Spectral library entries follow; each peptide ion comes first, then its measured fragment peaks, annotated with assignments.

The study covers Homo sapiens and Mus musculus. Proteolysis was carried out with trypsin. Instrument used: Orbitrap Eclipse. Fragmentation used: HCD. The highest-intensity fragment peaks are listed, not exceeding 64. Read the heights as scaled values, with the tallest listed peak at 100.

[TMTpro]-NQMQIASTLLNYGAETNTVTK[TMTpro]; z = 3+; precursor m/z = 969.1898
120.0806 4
136.0754 8 Y immonium
181.4717 14
181.4785 73
201.0872 4 int(AE)
201.1230 3 int(TV)
213.0860 3
216.0976 7 int(TN)
221.0914 4 int(YG)
228.1339 3 int(LN)
230.1701 7
233.1803 4
250.1183 7 int(NY-CO)
258.1089 3 int(GAE)
260.1057 5 int(QM)
274.1615 6
278.1130 7 int(NY)
284.1608 4
293.1694 6
305.2139 9 cleaved tag
327.1287 3
331.1684 3
335.1346 4 int(NYG)
339.6820 12
348.1949 8
359.1548 3 int(GAET)
395.1971 3
403.7107 35
410.1670 5
419.2569 8 b1
446.2550 5
451.3198 27 y1
460.2529 47
495.7718 17
519.3214 3 a2
534.3566 3 y2-H2O
547.3157 48 b2
551.3652 6
552.3674 59 y2
580.8056 5
650.3590 4 a3
651.4360 16 y3
678.3554 33 b3
695.3827 5
752.4828 14 y4
778.4193 8 a4
789.3884 5 b4-NH3
805.4123 3
806.4138 100 b4
849.4988 3 y5-NH3
866.5267 4 y5
891.5016 6 a5
919.4967 33 b5
967.5739 8 y6
990.5350 22 b6
1059.5574 4 b7-H2O
1077.5654 10 b7
1142.5896 6
1160.6028 18 b8-H2O
1178.6171 7 b8
1224.6776 6 y9
1273.6887 6 b9-H2O
1291.7025 5 b9
1404.7830 3 b10
Estimated probability: 0.99

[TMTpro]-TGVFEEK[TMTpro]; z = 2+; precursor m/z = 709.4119
149.5194 4
149.5378 5
149.5423 4
149.5469 5
149.5515 4
149.5562 4
149.5607 7
149.5655 6
149.5701 8
149.5746 5
149.5794 8
149.5840 11
149.5884 13
149.5933 24
149.5981 18
149.6027 42
149.6080 63
149.6133 42
149.6179 21
149.6227 24
149.6277 14
149.6322 12
149.6369 7
149.6415 5
149.6460 8
149.6507 4
149.6552 8
149.6643 5
149.6971 4
149.7016 5
175.1188 8
179.1697 6
181.4763 100
181.4896 5
230.1701 15
232.1770 8
233.1800 14
305.2143 23 cleaved tag
380.4590 4
388.2888 8
406.2621 14 b1
418.2990 4
451.3202 25 y1
463.2834 20 b2
534.3573 16 a3
548.3730 5
562.3524 27 b3
572.8275 10
580.3624 15 y2
681.4247 7
691.0530 4
761.3970 4
838.4637 10 b5
856.4740 13 y4
967.5023 10 b6
985.5135 5
1012.5628 7 y6
1024.5149 4
1113.6078 6
1185.6367 5
1256.6799 28
1260.6840 11
1262.7061 5
1263.6970 7
Estimated probability: 0.90

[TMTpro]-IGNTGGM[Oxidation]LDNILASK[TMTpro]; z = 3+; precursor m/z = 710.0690
120.0806 9
136.0755 10
149.6017 11
149.6069 20
149.6122 15
149.6215 8
181.4788 23
183.1490 8
200.1393 10
230.0771 10 int(DN)
230.1702 14
233.1802 11
305.2144 19 cleaved tag
336.7036 9
343.1614 15 int(LDN)
365.2145 26
374.2197 9
390.3035 11 a1
393.7252 16
402.7305 26
418.2986 36 b1
434.2571 13
451.3201 66 y1
467.2426 8
467.7358 9
475.3203 11 b2
476.2481 18
486.7940 13
538.3522 77 y2
547.3411 10
558.3046 14
564.4041 9
576.3677 18
589.3631 35 b3
609.3893 83 y3
615.3253 7
620.3212 11
625.9017 13
632.3182 14
648.3900 8
671.8681 16
676.3837 32
682.9232 31
690.4107 28 b4
694.4095 13
703.8669 15
719.4277 7
722.4732 69 y4
739.4656 8
745.4024 10
747.4318 29 b5
787.4272 9 b6-NH3
804.4532 100 b6
844.4708 15
887.4898 19 b7-CH4SO
908.5046 9
915.5078 15
951.4885 55 b7
1002.5064 16
1037.5461 9
1115.6014 11 b9-CH4SO
1179.5984 14 b9
1229.6426 10 b10-CH4SO
1293.6427 14 b10
Estimated probability: 0.99

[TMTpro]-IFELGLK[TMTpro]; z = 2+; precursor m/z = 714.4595
120.0806 50 F immonium
136.0756 19
156.0766 9
158.0921 7
159.0763 9
169.1334 6
173.1283 11
175.1189 25
181.4768 97
187.1077 8
197.1283 7
201.1234 9
213.0869 9
215.1389 9 int(EL-CO)
217.0819 6
227.1025 11
230.1702 34
232.1768 9
233.1803 38
241.0819 11
243.1337 10 int(EL)
259.0924 6
277.1180 7 int(FE)
291.1813 6
305.2145 71 cleaved tag
323.2251 18
335.6958 20
378.2407 6
388.2883 16
390.3036 48 a1
393.2509 9
418.2987 100 b1
434.2570 17
449.2595 22
451.3201 84 y1
484.7787 6
489.3361 13
517.2728 7
525.2990 9
531.3815 6
564.4041 17 y2
565.3668 31 b2
581.3247 7
617.3940 19
621.4255 41 y3
638.3839 7
666.4146 13 a3
670.3853 9
694.4094 71 b3
734.5094 29 y4
779.4977 9 a4
807.4934 24 b4
823.3559 6
863.5516 10 y5
864.5146 31 b5
878.4456 10
977.5980 13 b6
1010.6189 28 y6
1123.7037 8
1198.7438 7
1266.7729 34
1270.7820 7
1271.7809 9
1272.7900 15
Estimated probability: 0.99

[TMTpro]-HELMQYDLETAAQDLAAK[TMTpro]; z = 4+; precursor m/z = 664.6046
120.0807 9
136.0756 7 Y immonium
173.0918 3 int(TA)
181.4720 14
181.4788 56
195.0763 3
200.1029 6 int(AQ)
201.1233 9 int(DL-CO)
213.0869 5
226.0824 3
227.0665 4
229.1180 5 int(DL)
230.1702 7
233.1804 6
244.0928 9 int(QD)
260.1063 5 int(MQ)
286.1615 11 b2^2
298.1034 6
305.2141 8 cleaved tag
315.1302 8 int(AQD)
328.7061 4
342.7036 17 b3^2
388.2880 5
407.1557 3 int(QYD)
408.2238 6 b4^2
414.2789 3 a1
416.7368 7
442.2734 8 b1
451.3199 56 y1
451.3440 3
458.2552 3
472.2531 33 b5^2
522.3568 47 y2
531.3819 4
538.1981 3 int(MQYD)
538.3539 3
539.7879 3
548.3716 3
553.7845 11 b6^2
571.3156 16 b2
593.3939 31 y3
598.3880 6
602.7846 6 b7-NH3^2
611.2979 100 b7^2
653.8414 3
654.3433 5
656.4037 4 a3
667.8396 17 b8^2
684.3992 22 b3
706.4776 5 y4
715.9302 3
729.9285 5
732.3618 13 b9^2
764.8763 3
773.8796 17 b10-H2O^2
815.4394 25 b4
820.9790 3
821.5020 5 y5
829.9863 4
943.4976 14 b5
1106.5609 5 b6
1167.6833 3
1172.6930 4
1221.5851 9 b7
Estimated probability: 0.99